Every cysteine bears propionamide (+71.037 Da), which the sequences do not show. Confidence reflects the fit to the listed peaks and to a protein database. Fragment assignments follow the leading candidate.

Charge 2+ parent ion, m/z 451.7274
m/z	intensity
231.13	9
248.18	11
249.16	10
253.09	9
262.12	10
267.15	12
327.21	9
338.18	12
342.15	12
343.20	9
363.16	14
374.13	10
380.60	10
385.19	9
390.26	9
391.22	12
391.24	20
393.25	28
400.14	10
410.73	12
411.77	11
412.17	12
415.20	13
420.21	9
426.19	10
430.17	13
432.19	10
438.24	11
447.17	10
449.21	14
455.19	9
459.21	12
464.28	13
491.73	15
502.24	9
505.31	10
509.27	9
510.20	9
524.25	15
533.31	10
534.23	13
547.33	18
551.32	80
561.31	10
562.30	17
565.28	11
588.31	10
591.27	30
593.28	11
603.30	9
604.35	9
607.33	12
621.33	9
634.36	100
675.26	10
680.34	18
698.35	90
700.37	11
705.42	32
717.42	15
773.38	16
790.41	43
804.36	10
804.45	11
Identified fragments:
y3 +FVK	393.25
y4 +A	464.28
y5 +S	551.32
y6 +M(+15.99)	698.35
b5	510.20
y5-18	533.31
y5-18^2	267.15
y6-64	634.36
y6-18	680.34
First choice: GFM(+15.99)SAFVK [0.98]
Mods: oxidation on M3
Precursor mass error: +3.8 ppm
Intensity explained: 34%
Protein: Dihydrolipoyllysine-residue succinyltransferase component of 2-oxoglutarate dehydrogenase complex, mitochondrial (DLST, P36957)
Location: 279-286
Cleavage: one end was not made by the enzyme

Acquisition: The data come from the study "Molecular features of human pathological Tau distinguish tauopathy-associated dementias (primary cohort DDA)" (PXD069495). Sample from Homo sapiens. Digestion: trypsin. MS used: timsTOF Pro.